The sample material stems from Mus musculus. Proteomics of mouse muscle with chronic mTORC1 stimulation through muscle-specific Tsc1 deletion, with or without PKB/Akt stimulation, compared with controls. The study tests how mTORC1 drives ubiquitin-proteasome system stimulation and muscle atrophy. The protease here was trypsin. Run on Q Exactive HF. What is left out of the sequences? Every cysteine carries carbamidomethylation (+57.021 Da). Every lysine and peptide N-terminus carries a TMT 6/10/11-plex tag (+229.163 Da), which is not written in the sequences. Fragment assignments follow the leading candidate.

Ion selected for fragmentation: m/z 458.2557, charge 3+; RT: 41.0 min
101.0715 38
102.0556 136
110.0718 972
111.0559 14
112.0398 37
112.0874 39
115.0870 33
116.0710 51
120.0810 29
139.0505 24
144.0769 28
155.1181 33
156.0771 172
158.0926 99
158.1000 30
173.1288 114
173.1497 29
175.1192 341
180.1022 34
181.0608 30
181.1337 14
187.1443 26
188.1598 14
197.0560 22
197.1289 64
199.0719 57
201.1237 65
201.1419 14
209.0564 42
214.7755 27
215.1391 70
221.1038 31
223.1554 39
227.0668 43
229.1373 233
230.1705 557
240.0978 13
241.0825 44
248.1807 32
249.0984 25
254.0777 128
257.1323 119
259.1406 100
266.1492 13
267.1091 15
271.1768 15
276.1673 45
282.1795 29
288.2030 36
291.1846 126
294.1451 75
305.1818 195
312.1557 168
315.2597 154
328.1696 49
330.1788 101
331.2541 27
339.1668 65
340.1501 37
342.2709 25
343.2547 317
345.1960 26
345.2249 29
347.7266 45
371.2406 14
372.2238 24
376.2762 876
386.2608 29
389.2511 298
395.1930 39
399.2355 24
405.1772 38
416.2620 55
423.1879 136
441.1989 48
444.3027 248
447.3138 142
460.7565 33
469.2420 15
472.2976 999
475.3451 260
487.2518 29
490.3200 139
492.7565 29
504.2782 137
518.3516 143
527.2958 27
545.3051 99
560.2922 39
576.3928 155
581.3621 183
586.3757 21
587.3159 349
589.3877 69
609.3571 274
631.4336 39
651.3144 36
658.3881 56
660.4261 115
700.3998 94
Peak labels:
102.0556  imm. E
110.0718  imm. H
112.0874  imm. R-NH3
158.0926  y1-NH3
175.1192  y1
187.1443  int(LT-CO)
197.1289  int(LT-H2O)
215.1391  int(LT)
230.1705  cleaved tag
249.0984  int(EH-H2O)
259.1406  y2-NH3
267.1091  int(EH)
276.1673  y2
305.1818  b3 2+
315.2597  a1
343.2547  b1
371.2406  y3-H2O
372.2238  y3-NH3
389.2511  y3
444.3027  a2
472.2976  b2
487.2518  y4-NH3
492.7565  b6 2+
504.2782  y4
581.3621  a3
587.3159  y5-CH4SO
609.3571  b3
651.3144  y5
700.3998  y6-CH4SO
Shortlist:
1. LEHIM[Oxidation]DLTR: 0.99
Elemental formula: C56[13C]4H102N15[15N]O18S | Matched intensity: 54% | Protein: Cytoplasmic dynein 1 heavy chain 1 (Dync1h1, Q9JHU4) | Residues: 2441-2449 | Measured neutral mass: 1371.745 Da | Residues whose order the peaks leave open: none